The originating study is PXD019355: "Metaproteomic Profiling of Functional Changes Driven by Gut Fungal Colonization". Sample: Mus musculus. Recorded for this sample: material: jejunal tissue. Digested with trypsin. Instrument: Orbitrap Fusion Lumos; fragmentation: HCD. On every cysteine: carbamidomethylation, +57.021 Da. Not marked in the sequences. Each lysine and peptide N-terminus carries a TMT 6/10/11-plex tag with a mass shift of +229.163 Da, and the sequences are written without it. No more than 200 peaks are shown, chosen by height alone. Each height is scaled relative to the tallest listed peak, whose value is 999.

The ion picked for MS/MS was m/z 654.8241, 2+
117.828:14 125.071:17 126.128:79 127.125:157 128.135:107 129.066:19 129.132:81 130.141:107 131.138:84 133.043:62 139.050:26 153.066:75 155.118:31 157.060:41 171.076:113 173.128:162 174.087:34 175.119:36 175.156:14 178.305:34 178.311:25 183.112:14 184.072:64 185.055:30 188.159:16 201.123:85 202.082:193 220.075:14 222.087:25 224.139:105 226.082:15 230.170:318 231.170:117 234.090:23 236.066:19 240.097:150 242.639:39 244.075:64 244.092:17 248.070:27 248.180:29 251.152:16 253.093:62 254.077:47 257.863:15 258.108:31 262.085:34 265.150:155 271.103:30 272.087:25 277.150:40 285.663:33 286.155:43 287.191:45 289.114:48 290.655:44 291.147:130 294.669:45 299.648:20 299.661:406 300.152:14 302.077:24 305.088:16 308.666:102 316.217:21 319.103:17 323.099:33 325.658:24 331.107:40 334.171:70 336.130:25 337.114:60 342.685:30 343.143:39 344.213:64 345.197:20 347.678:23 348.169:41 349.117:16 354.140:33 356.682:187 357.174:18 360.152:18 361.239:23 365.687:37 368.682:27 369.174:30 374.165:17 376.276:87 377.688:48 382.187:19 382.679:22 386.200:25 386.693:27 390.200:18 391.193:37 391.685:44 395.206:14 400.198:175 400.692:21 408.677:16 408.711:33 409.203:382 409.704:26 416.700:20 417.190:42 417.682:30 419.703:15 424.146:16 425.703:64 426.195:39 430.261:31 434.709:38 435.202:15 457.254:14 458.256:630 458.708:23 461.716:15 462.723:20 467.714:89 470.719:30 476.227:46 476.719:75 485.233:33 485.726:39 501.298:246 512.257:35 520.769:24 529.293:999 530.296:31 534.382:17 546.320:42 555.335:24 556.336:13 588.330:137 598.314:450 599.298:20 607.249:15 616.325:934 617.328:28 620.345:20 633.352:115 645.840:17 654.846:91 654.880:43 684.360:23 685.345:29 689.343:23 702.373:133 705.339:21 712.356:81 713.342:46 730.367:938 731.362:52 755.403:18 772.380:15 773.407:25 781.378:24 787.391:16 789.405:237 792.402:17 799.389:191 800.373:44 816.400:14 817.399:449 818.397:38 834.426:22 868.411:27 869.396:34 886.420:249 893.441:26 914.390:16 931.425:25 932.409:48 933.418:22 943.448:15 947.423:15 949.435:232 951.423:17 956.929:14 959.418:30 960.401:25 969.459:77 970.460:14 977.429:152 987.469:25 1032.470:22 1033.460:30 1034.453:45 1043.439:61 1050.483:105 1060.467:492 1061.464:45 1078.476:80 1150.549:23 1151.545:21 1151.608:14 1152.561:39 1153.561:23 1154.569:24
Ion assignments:
mz,ion
231.170,y2 +VL
287.191,b1 +G
344.213,b2 +G
458.256,b3 +N
529.293,b4 +A
616.325,b5 +S
730.367,b6 +N
817.399,b7 +S
977.429,b8 +C
1078.476,b9 +T
947.423,y9-H2O
598.314,b5-H2O
599.298,b5-NH3
712.356,b6-H2O
713.342,b6-NH3
799.389,b7-H2O
800.373,b7-NH3
959.418,b8-H2O
960.401,b8-NH3
1060.467,b9-H2O
316.217,a2
430.261,a3
501.298,a4
588.330,a5
702.373,a6
789.405,a7
949.435,a8
1050.483,a9
173.128,int(TV-CO)
174.087,int(SN-CO)
183.112,int(TV-H2O)
184.072,int(SN-H2O)
201.123,int(TV)
202.082,int(SN)
220.075,int(SC-CO)
234.090,int(CT-CO)
244.075,int(CT-H2O)
248.070,int(SC)
262.085,int(CT)
271.103,int(SNS-H2O)
289.114,int(SNS)
331.107,int(SCT-H2O)
349.117,int(SCT)
360.152,int(ASNS)
133.043,Imm-C(cam)
230.170,tag ion
126.128,reporter
127.125,reporter
128.135,reporter
129.132,reporter
130.141,reporter
131.138,reporter
530.296,b4 13C
617.328,b5 13C
818.397,b7 13C
1061.464,b9-H2O 13C
ID: GGNASNSCTVL (0.99)
Error: -0.5 ppm
Matched intensity: 59%
Backbone bonds with an ion: 9 of 10
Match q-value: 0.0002
Termini: one end was not made by the enzyme